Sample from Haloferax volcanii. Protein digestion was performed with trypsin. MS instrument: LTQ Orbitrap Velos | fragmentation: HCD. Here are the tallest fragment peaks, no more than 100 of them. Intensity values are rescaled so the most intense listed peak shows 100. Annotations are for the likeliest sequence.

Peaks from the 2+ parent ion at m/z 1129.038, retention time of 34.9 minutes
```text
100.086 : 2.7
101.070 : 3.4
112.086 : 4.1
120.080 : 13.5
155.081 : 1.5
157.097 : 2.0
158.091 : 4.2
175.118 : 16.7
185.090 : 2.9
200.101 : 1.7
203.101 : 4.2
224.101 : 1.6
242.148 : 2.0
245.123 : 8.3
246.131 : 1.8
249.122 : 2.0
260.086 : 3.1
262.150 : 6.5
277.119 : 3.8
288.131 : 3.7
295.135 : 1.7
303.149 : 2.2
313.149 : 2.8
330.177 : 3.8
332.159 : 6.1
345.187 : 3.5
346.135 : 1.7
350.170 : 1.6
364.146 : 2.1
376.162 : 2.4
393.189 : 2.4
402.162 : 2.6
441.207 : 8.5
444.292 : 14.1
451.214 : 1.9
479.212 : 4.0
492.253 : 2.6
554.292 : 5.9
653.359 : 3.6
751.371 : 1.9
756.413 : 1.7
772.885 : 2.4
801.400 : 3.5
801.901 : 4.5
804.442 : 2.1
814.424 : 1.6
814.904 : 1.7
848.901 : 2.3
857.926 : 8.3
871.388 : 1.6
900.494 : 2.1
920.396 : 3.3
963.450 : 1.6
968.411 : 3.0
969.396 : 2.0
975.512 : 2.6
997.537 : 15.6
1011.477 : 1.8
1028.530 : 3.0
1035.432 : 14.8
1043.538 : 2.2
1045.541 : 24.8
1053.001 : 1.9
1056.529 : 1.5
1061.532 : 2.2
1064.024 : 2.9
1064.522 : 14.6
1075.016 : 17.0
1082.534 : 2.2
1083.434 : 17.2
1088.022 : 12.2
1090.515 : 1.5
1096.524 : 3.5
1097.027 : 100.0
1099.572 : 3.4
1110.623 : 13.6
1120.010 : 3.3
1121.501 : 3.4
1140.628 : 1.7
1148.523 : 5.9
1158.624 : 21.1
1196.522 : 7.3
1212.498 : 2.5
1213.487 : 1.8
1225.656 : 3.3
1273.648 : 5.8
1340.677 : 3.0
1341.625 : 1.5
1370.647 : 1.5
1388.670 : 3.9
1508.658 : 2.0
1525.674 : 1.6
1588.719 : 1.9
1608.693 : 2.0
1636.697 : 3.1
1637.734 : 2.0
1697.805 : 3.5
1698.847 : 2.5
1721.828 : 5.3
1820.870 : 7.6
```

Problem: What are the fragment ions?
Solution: 101.070: Q immonium | 112.086: R-NH3 immonium | 120.080: F immonium | 158.091: y1-NH3 | 175.118: y1 | 185.090: b2-H2O | 203.101: b2 | 245.123: y2-NH3 | 262.150: y2 | 313.149: int. PGSA | 332.159: b3-H2O | 346.135: int. FES-H2O | 350.170: b3 | 364.146: int. FES | 376.162: y3-NH3 | 393.189: y3 | 441.207: int. PGSAQ | 451.214: a4 | 479.212: b4 | 492.253: y4 | 554.292: int. PGSAQI | 772.885: y14^2 | 804.442: y7 | 1028.530: y10-NH3 | 1035.432: b9-CH4SO | 1045.541: y10 | 1097.027: parent-CH4SO^2 | 1120.010: parent-H2O^2 | 1140.628: y11-H2O | 1158.624: y11 | 1212.498: b10 | 1273.648: y12 | 1370.647: y13-H2O | 1388.670: y13 | 1588.719: b15-CH4SO

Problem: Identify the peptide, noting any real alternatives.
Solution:
1. TTFESM(+15.99)RDDLPGSAQIVMSR, 99%

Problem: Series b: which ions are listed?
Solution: b2, b3, b4 and b10.

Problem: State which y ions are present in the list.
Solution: y1, y2, y3, y4, y7, y10, y11, y12, y13 and y14.

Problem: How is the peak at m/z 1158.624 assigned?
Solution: m/z 1158.624 = y11; the last 11 residues (LPGSAQIVMSR), charge 1+.